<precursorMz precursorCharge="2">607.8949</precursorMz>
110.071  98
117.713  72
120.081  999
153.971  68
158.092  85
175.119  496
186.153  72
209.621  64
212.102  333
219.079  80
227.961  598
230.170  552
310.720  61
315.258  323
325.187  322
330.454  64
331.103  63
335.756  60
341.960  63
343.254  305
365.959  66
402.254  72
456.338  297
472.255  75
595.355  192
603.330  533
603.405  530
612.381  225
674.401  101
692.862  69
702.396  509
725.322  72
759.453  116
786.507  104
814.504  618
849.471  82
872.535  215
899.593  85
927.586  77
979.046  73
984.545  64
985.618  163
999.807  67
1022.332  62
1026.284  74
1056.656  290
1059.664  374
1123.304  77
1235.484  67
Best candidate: (+229.16)-LLFPNIIR (0.99)
PTMs: a TMT 6/10/11-plex tag on the N-terminus | Precursor error: +0.2 ppm | Intensity explained: 59% | Bond coverage: 6 of 7 | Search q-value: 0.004 | Order not shown by the fragments: P4-N5
Peak identities: 120.081 imm(F) | 158.092 y1-NH3 | 175.119 y1 | 212.102 internal-PN | 230.170 cleaved tag | 315.258 a1 | 325.187 internal-PNI | 343.254 b1 | 456.338 b2 | 472.255 internal-LFPN | 595.355 y5-NH3 | 603.405 b3 | 612.381 y5 | 759.453 y6 | 786.507 a5 | 814.504 b5 | 872.535 y7 | 899.593 a6 | 927.586 b6

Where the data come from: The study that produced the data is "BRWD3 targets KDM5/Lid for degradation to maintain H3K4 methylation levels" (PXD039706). The origin of the sample is Drosophila melanogaster. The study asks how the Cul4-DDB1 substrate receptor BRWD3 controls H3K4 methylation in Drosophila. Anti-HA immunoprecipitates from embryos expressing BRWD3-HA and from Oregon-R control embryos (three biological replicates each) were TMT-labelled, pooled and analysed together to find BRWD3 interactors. The sample: material: embryos; time: 18-24 h after egg laying; extract: anti-HA immunoprecipitation; mixed conditions: BRWD3-HA IP and Oregon-R control IP, 3 replicates each. The peptides come from proteins digested with trypsin. Recorded with HCD fragmentation (instrument: Orbitrap Fusion).